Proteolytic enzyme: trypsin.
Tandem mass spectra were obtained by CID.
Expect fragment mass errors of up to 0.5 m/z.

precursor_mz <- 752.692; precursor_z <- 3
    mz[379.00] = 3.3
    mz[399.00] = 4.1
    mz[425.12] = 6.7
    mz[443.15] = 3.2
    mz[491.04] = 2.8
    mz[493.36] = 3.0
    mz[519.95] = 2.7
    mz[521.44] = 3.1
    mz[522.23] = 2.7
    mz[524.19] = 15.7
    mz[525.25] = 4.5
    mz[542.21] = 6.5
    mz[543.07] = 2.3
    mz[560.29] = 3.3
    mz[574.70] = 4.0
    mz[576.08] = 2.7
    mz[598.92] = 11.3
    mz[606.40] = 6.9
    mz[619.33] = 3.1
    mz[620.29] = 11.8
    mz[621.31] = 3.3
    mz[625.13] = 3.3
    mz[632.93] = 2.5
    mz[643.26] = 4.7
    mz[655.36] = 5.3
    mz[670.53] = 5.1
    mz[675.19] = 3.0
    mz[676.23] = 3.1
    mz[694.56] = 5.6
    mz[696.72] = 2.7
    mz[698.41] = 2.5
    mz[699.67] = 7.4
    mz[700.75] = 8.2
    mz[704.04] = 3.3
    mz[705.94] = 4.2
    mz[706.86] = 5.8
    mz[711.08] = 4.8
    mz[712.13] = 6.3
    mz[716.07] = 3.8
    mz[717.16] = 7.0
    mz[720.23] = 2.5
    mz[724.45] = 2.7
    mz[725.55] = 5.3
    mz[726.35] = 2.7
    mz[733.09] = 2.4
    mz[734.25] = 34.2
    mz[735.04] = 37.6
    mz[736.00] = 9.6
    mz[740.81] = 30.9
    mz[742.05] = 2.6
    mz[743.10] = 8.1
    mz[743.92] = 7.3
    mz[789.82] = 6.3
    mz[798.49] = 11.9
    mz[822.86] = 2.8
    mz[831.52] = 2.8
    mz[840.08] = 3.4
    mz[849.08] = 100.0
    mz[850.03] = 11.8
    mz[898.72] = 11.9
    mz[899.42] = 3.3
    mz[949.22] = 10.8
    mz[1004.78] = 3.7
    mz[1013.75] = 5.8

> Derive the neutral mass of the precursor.
Mass (neutral) 2255.054 Da, computed as (m/z − 1.00728) × 3.

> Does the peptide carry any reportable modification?
The answer is no.

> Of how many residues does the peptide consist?
21 residues in total.

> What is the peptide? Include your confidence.
ETETVTQGTLPVQDEHGADTK (0.99)

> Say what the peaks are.
560.29 = b5; 598.92 = y11^2; 620.29 = b12-18^2 or b12-17^2; 734.25 = y14^2; 798.49 = y15^2; 849.08 = y16^2; 898.72 = y17^2; 949.22 = y18^2

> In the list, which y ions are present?
y11, y14, y15, y16, y17 and y18.

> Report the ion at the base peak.
m/z 849.08: y16^2, the last 16 residues (TQGTLPVQDEHGADTK), charge 2+.